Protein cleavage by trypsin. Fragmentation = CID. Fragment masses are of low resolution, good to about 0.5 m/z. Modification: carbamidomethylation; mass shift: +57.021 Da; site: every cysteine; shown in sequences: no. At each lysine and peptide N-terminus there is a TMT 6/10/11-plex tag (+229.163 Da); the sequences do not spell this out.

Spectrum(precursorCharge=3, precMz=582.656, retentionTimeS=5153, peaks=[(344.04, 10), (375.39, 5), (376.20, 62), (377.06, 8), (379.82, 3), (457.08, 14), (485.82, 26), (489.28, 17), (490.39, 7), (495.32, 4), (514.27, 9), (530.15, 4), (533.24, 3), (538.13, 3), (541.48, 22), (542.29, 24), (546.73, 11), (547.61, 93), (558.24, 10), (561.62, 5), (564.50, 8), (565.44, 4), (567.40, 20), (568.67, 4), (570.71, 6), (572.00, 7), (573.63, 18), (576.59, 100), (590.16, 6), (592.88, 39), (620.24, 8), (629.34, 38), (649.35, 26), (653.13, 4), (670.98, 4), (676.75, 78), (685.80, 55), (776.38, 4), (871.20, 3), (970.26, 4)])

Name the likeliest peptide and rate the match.
MESFFVGETLK
Posterior probability: 0.99
Lower-ranked matches: none found

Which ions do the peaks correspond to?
{"376.20": "y1", "377.06": "y1 13C", "379.82": "y5-H2O^2", "485.82": "b6^2", "489.28": "y2", "514.27": "b7^2", "576.59": "p-H2O^3", "590.16": "y3", "629.34": "b9^2 or y9^2", "676.75": "b10-H2O^2", "685.80": "b10^2", "776.38": "y5", "871.20": "b5", "970.26": "b6"}

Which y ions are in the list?
y1, y2, y3 and y5.